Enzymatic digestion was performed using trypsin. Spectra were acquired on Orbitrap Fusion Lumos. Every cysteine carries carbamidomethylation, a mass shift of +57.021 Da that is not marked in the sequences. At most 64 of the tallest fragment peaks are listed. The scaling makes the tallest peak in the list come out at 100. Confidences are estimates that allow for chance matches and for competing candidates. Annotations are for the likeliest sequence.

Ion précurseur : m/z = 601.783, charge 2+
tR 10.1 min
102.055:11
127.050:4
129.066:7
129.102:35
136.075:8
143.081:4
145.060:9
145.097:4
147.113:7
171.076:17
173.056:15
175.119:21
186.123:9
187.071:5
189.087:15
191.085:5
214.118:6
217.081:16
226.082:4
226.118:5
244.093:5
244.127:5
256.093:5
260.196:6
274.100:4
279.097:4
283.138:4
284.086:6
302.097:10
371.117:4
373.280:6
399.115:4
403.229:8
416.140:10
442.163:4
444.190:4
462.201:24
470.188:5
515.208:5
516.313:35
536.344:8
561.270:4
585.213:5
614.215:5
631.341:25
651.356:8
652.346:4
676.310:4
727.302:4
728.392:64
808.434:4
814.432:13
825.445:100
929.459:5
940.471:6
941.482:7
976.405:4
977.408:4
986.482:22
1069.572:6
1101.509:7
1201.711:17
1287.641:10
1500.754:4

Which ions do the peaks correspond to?
y1 +K	147.113
y2 +I	260.196
y3 +L	373.280
y4 +Y	536.344
y6 +YD	814.432
y7 +D	929.459
y8 +G	986.482
y9 +D	1101.509
b2 +TD	217.081
b3 +G	274.100
y1-H2O	129.102
b3-H2O	256.093
b4-H2O	371.117
a2	189.087
imm(Y)	136.075

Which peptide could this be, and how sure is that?
TDGDYDYLIK (confident)